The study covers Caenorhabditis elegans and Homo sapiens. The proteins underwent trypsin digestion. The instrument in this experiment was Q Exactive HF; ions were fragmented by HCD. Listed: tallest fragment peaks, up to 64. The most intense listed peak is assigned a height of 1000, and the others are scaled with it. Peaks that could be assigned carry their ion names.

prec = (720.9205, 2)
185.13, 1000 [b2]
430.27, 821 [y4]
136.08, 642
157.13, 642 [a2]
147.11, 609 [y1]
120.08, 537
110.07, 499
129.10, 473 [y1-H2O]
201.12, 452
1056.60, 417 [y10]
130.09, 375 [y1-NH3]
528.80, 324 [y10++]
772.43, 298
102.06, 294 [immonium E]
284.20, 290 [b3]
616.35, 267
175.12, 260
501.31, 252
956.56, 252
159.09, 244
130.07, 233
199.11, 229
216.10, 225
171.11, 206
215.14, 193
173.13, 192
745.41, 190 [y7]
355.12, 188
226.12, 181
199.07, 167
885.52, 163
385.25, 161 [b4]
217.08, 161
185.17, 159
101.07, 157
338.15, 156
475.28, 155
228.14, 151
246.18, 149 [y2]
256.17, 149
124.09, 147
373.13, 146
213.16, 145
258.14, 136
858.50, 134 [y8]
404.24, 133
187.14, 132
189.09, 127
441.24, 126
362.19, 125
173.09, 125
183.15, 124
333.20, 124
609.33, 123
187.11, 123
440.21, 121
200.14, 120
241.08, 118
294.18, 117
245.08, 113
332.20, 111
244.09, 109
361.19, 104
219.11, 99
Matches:
* AIVTPTIESVPSVK, probability 0.99
Modified residues: none
Elemental formula: C65H113N15O21
Matched intensity: 38%
Backbone bonds with an ion: 8 of 13
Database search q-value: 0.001
From protein: Trafficking protein particle complex subunit 6B (trpp-6, Q9XU81)
Precursor neutral mass: 1439.826 Da
Order not fixed by the main ion series: A1-I2, P5-T6, E8-V10, P11-S12
Likely co-fragmented peptide: EENIAIGVDLVNR [z=2] - y1 = 175.12, b3 = 373.13, y4 = 501.31, y7 = 772.43, y8 = 885.52